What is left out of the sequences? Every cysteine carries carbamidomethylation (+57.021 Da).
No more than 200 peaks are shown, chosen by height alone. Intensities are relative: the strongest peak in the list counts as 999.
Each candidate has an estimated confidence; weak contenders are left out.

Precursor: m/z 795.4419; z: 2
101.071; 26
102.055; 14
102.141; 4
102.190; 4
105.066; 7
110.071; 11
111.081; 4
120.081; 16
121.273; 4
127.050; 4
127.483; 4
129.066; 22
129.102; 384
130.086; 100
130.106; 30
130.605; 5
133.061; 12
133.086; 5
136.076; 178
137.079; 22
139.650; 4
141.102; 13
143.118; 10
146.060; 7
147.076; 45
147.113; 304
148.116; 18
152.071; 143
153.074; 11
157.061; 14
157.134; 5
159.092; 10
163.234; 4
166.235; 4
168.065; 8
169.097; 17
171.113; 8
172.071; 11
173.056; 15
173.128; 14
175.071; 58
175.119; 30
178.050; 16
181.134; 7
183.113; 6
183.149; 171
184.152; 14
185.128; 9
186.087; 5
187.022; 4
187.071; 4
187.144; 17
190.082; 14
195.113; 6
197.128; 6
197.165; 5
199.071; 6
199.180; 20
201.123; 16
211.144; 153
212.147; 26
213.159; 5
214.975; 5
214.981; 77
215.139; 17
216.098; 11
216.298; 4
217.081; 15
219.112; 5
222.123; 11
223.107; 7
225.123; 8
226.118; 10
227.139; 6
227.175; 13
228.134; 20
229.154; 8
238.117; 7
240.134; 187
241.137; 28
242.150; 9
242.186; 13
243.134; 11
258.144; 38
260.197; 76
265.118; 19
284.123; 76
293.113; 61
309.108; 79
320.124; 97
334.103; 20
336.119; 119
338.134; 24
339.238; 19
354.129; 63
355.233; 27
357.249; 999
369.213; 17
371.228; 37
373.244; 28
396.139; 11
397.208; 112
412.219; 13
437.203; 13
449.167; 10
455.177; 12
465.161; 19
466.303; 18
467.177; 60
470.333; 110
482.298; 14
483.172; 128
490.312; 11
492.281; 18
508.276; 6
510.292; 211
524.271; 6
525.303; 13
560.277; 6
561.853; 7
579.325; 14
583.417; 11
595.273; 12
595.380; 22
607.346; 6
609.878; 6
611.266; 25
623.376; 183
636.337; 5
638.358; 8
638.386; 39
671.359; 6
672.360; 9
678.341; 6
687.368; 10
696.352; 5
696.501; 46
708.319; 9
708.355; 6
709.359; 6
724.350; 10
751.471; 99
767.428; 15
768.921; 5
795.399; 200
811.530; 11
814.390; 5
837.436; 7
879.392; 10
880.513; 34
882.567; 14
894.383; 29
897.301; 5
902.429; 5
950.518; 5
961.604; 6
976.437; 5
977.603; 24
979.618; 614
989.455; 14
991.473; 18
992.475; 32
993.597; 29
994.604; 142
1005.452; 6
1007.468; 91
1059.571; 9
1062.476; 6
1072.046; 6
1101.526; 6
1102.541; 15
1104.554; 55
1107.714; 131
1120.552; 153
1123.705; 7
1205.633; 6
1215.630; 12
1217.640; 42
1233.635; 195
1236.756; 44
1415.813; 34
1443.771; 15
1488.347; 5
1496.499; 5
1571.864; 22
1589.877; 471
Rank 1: none found
Measured neutral mass: 1588.869 Da

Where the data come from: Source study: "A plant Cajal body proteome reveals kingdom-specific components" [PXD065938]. The material is from Nicotiana benthamiana. Sample details: material: leaf; extract: streptavidin-enriched biotinylated proteins; treatment: biotin labelling; method: Q Exactive HF, top7; pooled peak list. The proteins had been digested by trypsin. The software merged each recognised isotope cluster into one peak at charge 1.